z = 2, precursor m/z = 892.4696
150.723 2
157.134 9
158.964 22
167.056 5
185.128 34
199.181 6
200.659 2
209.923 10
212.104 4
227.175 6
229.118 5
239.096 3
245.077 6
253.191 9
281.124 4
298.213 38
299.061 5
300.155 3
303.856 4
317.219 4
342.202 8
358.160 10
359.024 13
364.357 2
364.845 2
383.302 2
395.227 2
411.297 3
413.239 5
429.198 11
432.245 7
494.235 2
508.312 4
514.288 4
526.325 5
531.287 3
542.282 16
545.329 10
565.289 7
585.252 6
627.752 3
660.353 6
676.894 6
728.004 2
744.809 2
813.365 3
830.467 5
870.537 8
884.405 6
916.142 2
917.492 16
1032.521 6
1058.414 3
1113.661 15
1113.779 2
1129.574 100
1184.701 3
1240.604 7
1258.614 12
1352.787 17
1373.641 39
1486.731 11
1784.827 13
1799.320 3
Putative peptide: IAILDEPDSGLDIDAVK
ID confidence: near certain
Not ruled out: nothing close
PTMs: none | Molecular formula: C78H130N18O29 | Monoisotopic mass: 1782.9251 Da | Bonds covered: 12 of 16 | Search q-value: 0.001 | Source protein: Putative FeS assembly ATPase SufC (sufC, A0A060HL39) | Protein's organism: Nitrososphaera viennensis | Measured neutral mass: 1782.925 Da | Cleavage: one end was not made by the enzyme
Marked peaks: 157.13 a2; 185.13 b2; 199.18 int. IL-CO; 227.18 int. IL; 229.12 int. LD; 245.08 int. DE; 298.21 b3; 300.16 int. IDA; 317.22 y3; 342.20 int. ILD; 358.16 int. LDE; 383.30 a4; 411.30 b4; 413.24 int. AILD; 432.25 y4; 508.31 b5-H2O; 526.33 b5; 545.33 y5; 565.29 y11^2; 585.25 int. PDSGLD; 660.35 y6; 830.47 y8; 917.49 y9; 1032.52 y10; 1129.57 y11; 1240.60 y12-H2O; 1258.61 y12; 1373.64 y13; 1486.73 y14

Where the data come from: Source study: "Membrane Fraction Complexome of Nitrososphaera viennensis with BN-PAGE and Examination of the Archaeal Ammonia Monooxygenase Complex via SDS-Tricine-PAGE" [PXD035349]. Material from Nitrososphaera viennensis EN76 was analysed. Protein cleavage by trypsin. The spectra were recorded on Q Exactive HF. Peaks come from MaxQuant's processed lists, in which most multiply charged fragments are given as 1+.